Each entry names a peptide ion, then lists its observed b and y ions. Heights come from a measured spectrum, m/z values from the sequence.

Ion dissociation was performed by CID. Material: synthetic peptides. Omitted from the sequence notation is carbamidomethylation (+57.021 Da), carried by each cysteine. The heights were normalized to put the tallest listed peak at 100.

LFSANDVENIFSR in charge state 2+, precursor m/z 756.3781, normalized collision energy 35
261.160 12 (b2)
262.151 17 (y2)
348.192 8 (b3)
409.219 75 (y3)
419.229 3 (b4)
522.303 19 (y4)
533.272 6 (b5)
547.267 4 (y9 2+)
582.786 6 (y10 2+)
626.302 32 (y11 2+)
636.346 51 (y5)
648.299 14 (b6)
699.836 17 (y12 2+)
747.367 68 (b7)
765.389 100 (y6)
864.457 52 (y7)
876.410 7 (b8)
979.484 43 (y8)
990.453 6 (b9)
1093.527 53 (y9)
1103.537 27 (b10)
1164.564 23 (y10)
1250.605 11 (b11)
1251.596 79 (y11)
1337.637 3 (b12)

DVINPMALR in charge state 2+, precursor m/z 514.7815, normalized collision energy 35
175.119 10 (y1)
215.103 36 (b2)
288.203 7 (y2)
294.170 5 (y5 2+)
328.187 29 (b3)
351.192 5 (y6 2+)
359.240 10 (y3)
407.734 74 (y7 2+)
442.230 42 (b4)
457.268 8 (y8 2+)
490.281 5 (y4)
539.282 2 (b5)
587.333 100 (y5)
670.323 3 (b6)
701.376 75 (y6)
741.360 6 (b7)
814.460 50 (y7)
854.444 7 (b8)

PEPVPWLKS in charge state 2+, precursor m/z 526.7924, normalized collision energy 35
227.103 27 (b2)
234.145 3 (y2)
315.684 2 (y5 2+)
324.155 1 (b3)
347.229 2 (y3)
413.745 13 (y7 2+)
423.224 9 (b4)
474.271 4 (b8 2+)
478.266 8 (y8 2+)
630.361 19 (y5)
706.356 3 (b6)
729.429 1 (y6)
819.440 18 (b7)
826.482 100 (y7)
947.535 1 (b8)
955.525 1 (y8)

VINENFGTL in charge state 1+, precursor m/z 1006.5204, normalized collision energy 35
327.203 2 (b3)
437.239 2 (y4)
456.245 7 (b4)
551.282 19 (y5)
570.288 41 (b5)
680.325 7 (y6)
717.357 100 (b6)
774.378 22 (b7)
794.368 30 (y7)
875.426 85 (b8)
907.452 1 (y8)

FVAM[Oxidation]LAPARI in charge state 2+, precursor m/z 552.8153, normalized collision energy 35
247.144 8 (b2)
288.203 3 (y2)
318.181 6 (b3)
359.240 2 (y3)
394.228 4 (y7 2+)
429.747 38 (y8 2+)
456.293 100 (y4)
465.217 12 (b4)
479.281 4 (y9 2+)
487.268 17 (b9 2+)
527.330 56 (y5)
578.301 20 (b5)
640.414 29 (y6)
649.338 49 (b6)
746.391 2 (b7)
787.449 13 (y7)
817.428 2 (b8)
858.487 31 (y8)
973.529 2 (b9)

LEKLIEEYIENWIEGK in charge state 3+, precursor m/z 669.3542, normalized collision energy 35
204.134 16 (y2)
243.134 13 (b2)
299.202 1 (b5 2+)
316.674 3 (y5 2+)
333.177 35 (y3)
363.723 2 (b6 2+)
371.229 7 (b3)
373.695 5 (y6 2+)
428.245 9 (b7 2+)
438.217 3 (y7 2+)
446.261 39 (y4)
484.313 12 (b4)
494.759 28 (y8 2+)
509.776 19 (b8 2+)
566.318 30 (b9 2+)
576.290 18 (y9 2+)
597.397 22 (b5)
630.840 48 (b10 2+)
632.340 47 (y5)
640.812 5 (y10 2+)
687.861 18 (b11 2+)
705.333 6 (y11 2+)
726.440 13 (b6)
746.383 52 (y6)
761.875 5 (y12 2+)
780.901 56 (b12 2+)
818.417 4 (y13 2+)
837.443 26 (b13 2+)
855.482 20 (b7)
875.426 100 (y7)
882.464 16 (y14 2+)
901.964 84 (b14 2+)
930.475 9 (b15 2+)
946.986 3 (y15 2+)
988.510 20 (y8)
1018.546 45 (b8)
1131.630 11 (b9)
1151.573 3 (y9)
1260.672 3 (b10)
1374.715 2 (b11)

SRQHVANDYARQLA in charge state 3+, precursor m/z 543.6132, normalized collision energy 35
255.133 24 (b4 2+)
304.667 57 (b5 2+)
340.185 76 (b6 2+)
397.207 29 (b7 2+)
454.720 62 (b8 2+)
475.738 10 (y8 2+)
487.299 5 (y4)
509.258 100 (b4)
511.257 14 (y9 2+)
536.252 10 (b9 2+)
558.336 10 (y5)
608.326 14 (b5)
679.363 19 (b6)
721.399 52 (y6)
770.392 95 (b13 2+)
771.400 38 (y13 2+)
836.426 14 (y7)
908.433 5 (b8)
950.469 33 (y8)
1021.506 33 (y9)

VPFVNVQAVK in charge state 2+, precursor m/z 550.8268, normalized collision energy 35
197.128 2 (b2)
246.181 1 (y2)
317.218 2 (y3)
344.197 5 (b3)
443.265 3 (b4)
445.277 4 (y4)
452.766 4 (y8 2+)
501.293 100 (y9 2+)
544.345 3 (y5)
557.308 4 (b5)
656.377 1 (b6)
658.388 16 (y6)
757.457 14 (y7)
784.435 2 (b7)
855.472 3 (b8)
904.525 20 (y8)
954.541 3 (b9)
1001.578 3 (y9)

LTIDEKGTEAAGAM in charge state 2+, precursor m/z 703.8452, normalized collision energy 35
215.139 3 (b2)
221.095 3 (y2)
278.117 7 (y3)
349.154 9 (y4)
379.208 1 (b7 2+)
420.191 9 (y5)
429.732 2 (b8 2+)
443.250 7 (b4)
482.724 4 (y10 2+)
494.253 3 (b9 2+)
529.772 4 (b10 2+)
540.237 8 (y11 2+)
549.234 11 (y6)
565.290 13 (b11 2+)
572.293 27 (b5)
593.801 31 (b12 2+)
596.779 14 (y12 2+)
629.320 100 (b13 2+)
647.303 11 (y13 2+)
650.281 4 (y7)
707.303 1 (y8)
757.409 6 (b7)
835.398 9 (y9)
858.457 13 (b8)
964.440 17 (y10)
987.499 20 (b9)
1058.536 25 (b10)
1079.467 16 (y11)
1129.573 46 (b11)
1186.595 13 (b12)
1192.551 9 (y12)
1257.632 8 (b13)

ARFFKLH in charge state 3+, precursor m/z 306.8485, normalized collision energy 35
114.576 2 (b2 2+)
156.077 100 (y1)
199.132 6 (y3 2+)
228.146 29 (b2)
261.645 3 (b4 2+)
269.161 89 (y2)
272.666 16 (y4 2+)
325.692 6 (b5 2+)
346.200 37 (y5 2+)
375.214 56 (b3)
382.234 39 (b6 2+)
397.256 57 (y3)
424.250 16 (y6 2+)
522.282 54 (b4)
544.324 5 (y4)
650.377 2 (b5)